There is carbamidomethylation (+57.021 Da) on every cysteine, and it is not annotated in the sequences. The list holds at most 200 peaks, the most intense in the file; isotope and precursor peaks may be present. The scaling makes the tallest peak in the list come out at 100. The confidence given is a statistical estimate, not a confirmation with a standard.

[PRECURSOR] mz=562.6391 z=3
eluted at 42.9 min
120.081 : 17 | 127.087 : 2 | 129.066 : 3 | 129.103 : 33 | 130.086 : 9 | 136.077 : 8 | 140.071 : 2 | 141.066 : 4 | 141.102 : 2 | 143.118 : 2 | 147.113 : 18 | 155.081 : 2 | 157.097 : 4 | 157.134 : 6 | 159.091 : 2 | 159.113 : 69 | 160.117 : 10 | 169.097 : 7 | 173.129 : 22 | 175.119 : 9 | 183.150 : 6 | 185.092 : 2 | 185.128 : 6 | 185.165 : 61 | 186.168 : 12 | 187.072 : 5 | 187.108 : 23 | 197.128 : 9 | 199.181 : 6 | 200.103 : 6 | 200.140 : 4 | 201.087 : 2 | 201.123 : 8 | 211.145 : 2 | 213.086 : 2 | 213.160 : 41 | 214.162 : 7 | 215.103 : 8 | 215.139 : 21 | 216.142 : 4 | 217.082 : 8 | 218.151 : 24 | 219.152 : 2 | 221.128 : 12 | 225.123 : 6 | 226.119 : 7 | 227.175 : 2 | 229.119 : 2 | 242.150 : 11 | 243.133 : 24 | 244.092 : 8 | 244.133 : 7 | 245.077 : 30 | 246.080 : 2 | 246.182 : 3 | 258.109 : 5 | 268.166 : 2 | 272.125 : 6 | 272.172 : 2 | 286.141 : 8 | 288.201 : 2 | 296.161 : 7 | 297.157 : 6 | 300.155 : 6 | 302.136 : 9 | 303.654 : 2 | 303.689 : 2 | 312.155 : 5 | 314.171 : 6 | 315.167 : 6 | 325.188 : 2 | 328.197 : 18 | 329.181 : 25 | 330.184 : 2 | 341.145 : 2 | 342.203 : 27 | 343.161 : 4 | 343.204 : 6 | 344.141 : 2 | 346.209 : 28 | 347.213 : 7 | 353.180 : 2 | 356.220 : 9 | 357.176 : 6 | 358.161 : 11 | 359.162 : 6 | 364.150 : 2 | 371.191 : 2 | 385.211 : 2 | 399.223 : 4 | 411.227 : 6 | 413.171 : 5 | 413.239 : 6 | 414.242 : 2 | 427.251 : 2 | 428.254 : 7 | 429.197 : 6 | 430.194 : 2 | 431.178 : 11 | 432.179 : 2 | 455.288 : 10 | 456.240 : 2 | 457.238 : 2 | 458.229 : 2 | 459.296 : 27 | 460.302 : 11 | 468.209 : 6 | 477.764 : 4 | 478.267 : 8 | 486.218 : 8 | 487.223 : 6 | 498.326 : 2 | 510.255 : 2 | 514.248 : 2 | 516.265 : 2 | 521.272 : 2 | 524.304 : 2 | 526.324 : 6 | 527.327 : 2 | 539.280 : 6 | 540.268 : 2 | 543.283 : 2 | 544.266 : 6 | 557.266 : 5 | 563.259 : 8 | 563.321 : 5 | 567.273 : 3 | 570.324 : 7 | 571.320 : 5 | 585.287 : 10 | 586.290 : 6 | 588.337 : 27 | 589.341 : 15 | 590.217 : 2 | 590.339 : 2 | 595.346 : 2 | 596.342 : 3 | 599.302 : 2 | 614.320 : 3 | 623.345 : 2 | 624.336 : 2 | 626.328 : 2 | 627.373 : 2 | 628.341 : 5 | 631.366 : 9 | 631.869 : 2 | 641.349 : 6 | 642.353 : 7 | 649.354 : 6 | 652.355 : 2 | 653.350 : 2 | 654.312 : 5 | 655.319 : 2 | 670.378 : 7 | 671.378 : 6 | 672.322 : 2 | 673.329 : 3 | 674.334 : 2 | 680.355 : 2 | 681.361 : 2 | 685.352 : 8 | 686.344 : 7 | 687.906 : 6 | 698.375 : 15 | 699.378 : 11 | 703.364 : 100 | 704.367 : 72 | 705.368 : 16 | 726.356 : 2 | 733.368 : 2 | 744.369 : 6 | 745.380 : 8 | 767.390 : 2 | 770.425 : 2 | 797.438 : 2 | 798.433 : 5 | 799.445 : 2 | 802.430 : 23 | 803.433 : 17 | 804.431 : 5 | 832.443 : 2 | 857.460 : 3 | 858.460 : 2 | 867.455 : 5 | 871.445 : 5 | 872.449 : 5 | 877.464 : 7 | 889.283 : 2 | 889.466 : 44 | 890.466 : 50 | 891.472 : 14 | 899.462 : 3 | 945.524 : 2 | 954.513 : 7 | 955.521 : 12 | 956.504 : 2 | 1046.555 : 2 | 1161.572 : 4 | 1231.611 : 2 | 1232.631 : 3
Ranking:
1. VIELADGVSVDEIQAK 0.99
Modified residues: none
Theoretical neutral mass: 1684.8883 Da
Bonds covered: 14 of 15
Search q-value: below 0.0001
Neutral mass: 1684.895 Da
Peak labels: 129.103 -> y1-H2O, 130.086 -> y1-NH3, 147.113 -> y1, 157.097 -> int GV, 157.134 -> int LA-CO, 159.113 -> int VS-CO, 160.117 -> int VS-CO M+1, 169.097 -> int VS-H2O, 185.128 -> int LA, 185.165 -> a2, 186.168 -> a2 M+1, 187.072 -> int AD, 187.108 -> int VS, 200.103 -> int QA, 200.140 -> y2-H2O, 201.123 -> y2-NH3, 213.160 -> b2, 214.162 -> b2 M+1, 215.103 -> int VD, 215.139 -> int IE-CO, 216.142 -> int IE-CO M+1, 217.082 -> int DE-CO, 218.151 -> y2, 219.152 -> y2 M+1, 225.123 -> int IE-H2O, 242.150 -> int IQ, 243.133 -> int IE, 244.092 -> int ADG, 245.077 -> int DE, 246.080 -> int DE M+1, 272.125 -> int DGV, 296.161 -> int ELA-H2O, 300.155 -> int LAD, 302.136 -> int SVD, 314.171 -> int ELA, 328.197 -> y3-H2O, 329.181 -> y3-NH3, 330.184 -> y3-NH3 M+1, 342.203 -> b3, 343.161 -> int ADGV, 343.204 -> b3 M+1, 346.209 -> y3, 347.213 -> y3 M+1, 353.180 -> int EIQ-H2O, 356.220 -> int IEL, 357.176 -> int LADG, 358.161 -> int DEI, 371.191 -> int EIQ, 429.197 -> int ELAD, 431.178 -> int SVDE, 432.179 -> int SVDE M+1, 455.288 -> b4, 459.296 -> y4, 460.302 -> y4 M+1, 486.218 -> int DEIQ, 526.324 -> b5, 527.327 -> b5 M+1, 570.324 -> y5-H2O, 588.337 -> y5, 589.341 -> y5 M+1, 623.345 -> b6-H2O, 641.349 -> b6, 670.378 -> a7, 671.378 -> a7 M+1, 685.352 -> y6-H2O, 686.344 -> y6-NH3, 698.375 -> b7, 699.378 -> b7 M+1, 703.364 -> y6, 704.367 -> y6 M+1, 705.368 -> y6 M+2, 797.438 -> b8, 802.430 -> y7, 803.433 -> y7 M+1, 804.431 -> y7 M+2, 871.445 -> y8-H2O, 872.449 -> y8-H2O M+1, 889.466 -> y8, 1231.611 -> y12

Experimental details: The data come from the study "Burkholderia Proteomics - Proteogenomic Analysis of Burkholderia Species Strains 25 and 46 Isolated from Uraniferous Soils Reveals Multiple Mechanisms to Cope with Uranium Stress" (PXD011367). This sample is of Burkholderia sp. H5.7(2011) origin. The sample: strain: SRS-46; genome: SAMN08567954; material: cells; treatment: uranyl nitrate; dose: 1000 µM uranium; time: 1 day; medium: 4 M medium with 0.04% yeast extract. The protease here was trypsin. Acquisition was done on Q Exactive.